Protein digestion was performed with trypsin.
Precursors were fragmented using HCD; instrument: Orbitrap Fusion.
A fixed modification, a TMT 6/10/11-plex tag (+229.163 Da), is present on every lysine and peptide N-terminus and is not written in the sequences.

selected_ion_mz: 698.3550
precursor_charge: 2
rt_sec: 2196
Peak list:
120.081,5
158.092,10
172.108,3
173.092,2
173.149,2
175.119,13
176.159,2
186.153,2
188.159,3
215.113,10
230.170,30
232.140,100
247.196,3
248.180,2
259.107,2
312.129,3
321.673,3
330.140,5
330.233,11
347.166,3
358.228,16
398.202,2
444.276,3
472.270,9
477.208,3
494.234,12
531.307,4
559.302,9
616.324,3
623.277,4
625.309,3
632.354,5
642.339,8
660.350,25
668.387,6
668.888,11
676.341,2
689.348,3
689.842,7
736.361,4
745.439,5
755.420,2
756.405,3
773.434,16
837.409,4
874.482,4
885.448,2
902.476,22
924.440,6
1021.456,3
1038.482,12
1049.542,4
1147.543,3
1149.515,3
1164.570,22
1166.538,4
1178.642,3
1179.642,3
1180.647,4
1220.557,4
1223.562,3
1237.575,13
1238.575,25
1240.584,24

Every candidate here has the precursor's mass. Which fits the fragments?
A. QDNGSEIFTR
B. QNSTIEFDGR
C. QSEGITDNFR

QNSTIEFDGR, listed as B. The b and y ions that match come to 3 for A, 17 for B and 3 for C.

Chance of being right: 99%
Matched peaks:
175.12: y(1) +R
232.14: y(2) +G
347.17: y(3) +D
494.23: y(4) +F
623.28: y(5) +E
736.36: y(6) +I
837.41: y(7) +T
924.44: y(8) +S
1038.48: y(9) +N
358.23: b(1) +Q
472.27: b(2) +N
559.30: b(3) +S
660.35: b(4) +T
773.43: b(5) +I
902.48: b(6) +E
1049.54: b(7) +F
1164.57: b(8) +D
158.09: y(1)-NH3
215.11: y(2)-NH3
330.14: y(3)-NH3
477.21: y(4)-NH3
1021.46: y(9)-NH3
642.34: b(4)-H2O
755.42: b(5)-H2O
756.41: b(5)-NH3
885.45: b(6)-NH3
1147.54: b(8)-NH3
330.23: a(1)
444.28: a(2)
531.31: a(3)
632.35: a(4)
745.44: a(5)
874.48: a(6)
689.35: precursor-H2O 2+
689.84: precursor-NH3 2+
120.08: imm F
230.17: cleaved tag